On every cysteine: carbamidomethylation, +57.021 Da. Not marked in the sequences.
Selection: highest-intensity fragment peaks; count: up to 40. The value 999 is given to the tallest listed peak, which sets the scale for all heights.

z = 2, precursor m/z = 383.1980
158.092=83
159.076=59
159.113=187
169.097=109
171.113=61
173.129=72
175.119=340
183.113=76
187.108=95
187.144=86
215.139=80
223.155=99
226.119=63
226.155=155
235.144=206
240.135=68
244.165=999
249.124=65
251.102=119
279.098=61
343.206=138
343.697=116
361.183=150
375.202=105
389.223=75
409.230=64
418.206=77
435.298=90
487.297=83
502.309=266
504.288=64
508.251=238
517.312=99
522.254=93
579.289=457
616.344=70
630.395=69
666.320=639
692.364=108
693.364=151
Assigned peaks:
y6: 666.320
y5: 579.289
y1: 175.119
y4: 508.251
a2: 159.113
y3: 361.183
b2-H2O: 169.097
b2: 187.108
y1-NH3: 158.092
b3-H2O: 240.135
Proposed peptides: {"VSAFGER": "99%"}
Modifications: none
Calculated monoisotopic mass: 764.3817 Da
Error: -0.3 ppm
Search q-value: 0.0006
Order not fixed by the main ion series: G5-E6

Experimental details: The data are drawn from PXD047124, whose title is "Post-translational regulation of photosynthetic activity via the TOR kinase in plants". Species of origin: Nicotiana benthamiana. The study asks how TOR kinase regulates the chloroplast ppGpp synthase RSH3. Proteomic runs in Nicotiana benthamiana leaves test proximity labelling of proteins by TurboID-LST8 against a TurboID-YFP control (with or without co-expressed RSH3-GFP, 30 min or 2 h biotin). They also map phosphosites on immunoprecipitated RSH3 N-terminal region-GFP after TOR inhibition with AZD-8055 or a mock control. Recorded for this sample: material: leaf; treatment: biotin labelling; time: 30 min; extract: streptavidin enrichment of biotinylated proteins. Peptides were produced with trypsin as the protease. Fragmentation was carried out by HCD, with Q Exactive as the instrument.